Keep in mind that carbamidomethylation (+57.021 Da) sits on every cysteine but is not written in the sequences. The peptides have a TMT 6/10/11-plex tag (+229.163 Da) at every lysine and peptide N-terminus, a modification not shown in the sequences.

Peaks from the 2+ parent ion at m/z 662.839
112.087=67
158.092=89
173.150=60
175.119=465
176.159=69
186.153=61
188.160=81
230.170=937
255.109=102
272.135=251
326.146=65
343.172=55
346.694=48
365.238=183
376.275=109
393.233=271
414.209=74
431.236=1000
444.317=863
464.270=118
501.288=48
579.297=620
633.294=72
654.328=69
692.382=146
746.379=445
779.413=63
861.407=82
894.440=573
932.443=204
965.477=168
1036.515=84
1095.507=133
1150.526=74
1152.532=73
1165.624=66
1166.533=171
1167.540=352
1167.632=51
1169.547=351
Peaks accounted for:
431.24 → y4
230.17 → whole tag
579.30 → b3
894.44 → b6
175.12 → y1
746.38 → y7
393.23 → b1
272.14 → y2-17
932.44 → y9
365.24 → a1
965.48 → b7
692.38 → b4
464.27 → b2
158.09 → y1-17
1036.52 → b8
861.41 → y8
414.21 → y4-17
633.29 → y6
654.33 → prec-17^2
112.09 → Imm-R-17
779.41 → b5
343.17 → y3-17
What it could be:
* YADLSDAANR, firm
Modified residues: only the fixed ones; Formula: C53[13C]4H90N15[15N]O20; Matched intensity: 68%; Bonds covered: 9 of 9; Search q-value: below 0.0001; Residues whose order the peaks leave open: none

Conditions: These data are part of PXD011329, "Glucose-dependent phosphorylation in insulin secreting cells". The sample comes from Rattus norvegicus. Recorded for this sample: strain: INS-1E; material: cell lysate; medium: Krebs-Ringer bicarbonate HEPES buffer; multiplexed conditions: high glucose 16.7 mM and low glucose 2.5 mM at 5, 30 and 60 min. Protein cleavage by trypsin. Spectra from LTQ Orbitrap Elite.